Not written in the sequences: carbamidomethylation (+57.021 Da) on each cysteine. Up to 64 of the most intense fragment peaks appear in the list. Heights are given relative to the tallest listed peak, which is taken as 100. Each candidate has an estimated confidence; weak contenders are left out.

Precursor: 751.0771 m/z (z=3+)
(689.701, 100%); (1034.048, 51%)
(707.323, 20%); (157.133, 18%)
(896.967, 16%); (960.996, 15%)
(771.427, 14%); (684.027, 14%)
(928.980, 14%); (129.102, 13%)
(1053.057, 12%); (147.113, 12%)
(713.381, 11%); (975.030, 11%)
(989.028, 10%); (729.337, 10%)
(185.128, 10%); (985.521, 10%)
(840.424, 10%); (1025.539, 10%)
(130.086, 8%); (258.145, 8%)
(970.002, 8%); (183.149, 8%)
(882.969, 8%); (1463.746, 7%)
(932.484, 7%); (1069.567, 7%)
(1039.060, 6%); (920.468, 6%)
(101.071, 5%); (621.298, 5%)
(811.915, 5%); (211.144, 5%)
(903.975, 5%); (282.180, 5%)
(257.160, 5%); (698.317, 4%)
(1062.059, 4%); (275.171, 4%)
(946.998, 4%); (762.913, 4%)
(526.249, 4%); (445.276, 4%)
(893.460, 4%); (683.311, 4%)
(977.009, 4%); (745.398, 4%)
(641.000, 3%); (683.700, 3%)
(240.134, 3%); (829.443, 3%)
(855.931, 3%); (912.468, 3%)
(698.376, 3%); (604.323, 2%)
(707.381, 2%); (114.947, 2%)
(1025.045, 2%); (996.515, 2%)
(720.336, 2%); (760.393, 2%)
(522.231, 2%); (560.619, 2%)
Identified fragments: 101.07 imm(Q), 129.10 y1-18, 130.09 y1-17, 147.11 y1, 157.13 a2, 183.15 int PL-28, 185.13 b2, 211.14 int PL, 257.16 y2-18, 258.15 y2-17, 275.17 y2, 282.18 b3, 445.28 y4, 526.25 int PLAED, 689.70 y19^3, 713.38 y13-17^2, 745.40 precursor-17^3, 762.91 y14-17^2, 771.43 y14^2, 893.46 y16^2, 903.98 b17^2, 920.47 y17-17^2, 928.98 y17^2, 932.48 b18^2, 977.01 y18-17^2, 985.52 y18^2, 989.03 b19^2, 1025.05 y19-18^2, 1025.54 y19-17^2, 1034.05 y19^2, 1053.06 b20^2, 1069.57 y20^2
Best match: LAPLAEDVRGNLRGNTEGLQK
Probability correct: 0.99
Mods: none
Calculated monoisotopic mass: 2250.2080 Da
Explained intensity: 67%
Cleavages seen: 10 of 20
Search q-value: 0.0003
Organism: Homo sapiens
Neutral mass: 2250.209 Da

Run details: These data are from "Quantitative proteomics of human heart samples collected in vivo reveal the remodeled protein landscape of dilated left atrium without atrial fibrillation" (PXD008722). The sample analysed here came from Homo sapiens. The sample: material: right atrium biopsy; clinical group: mitral valve regurgitation; fraction: 8. Digestion: trypsin. Mass spectrometer: Q Exactive. Fragmentation method: HCD.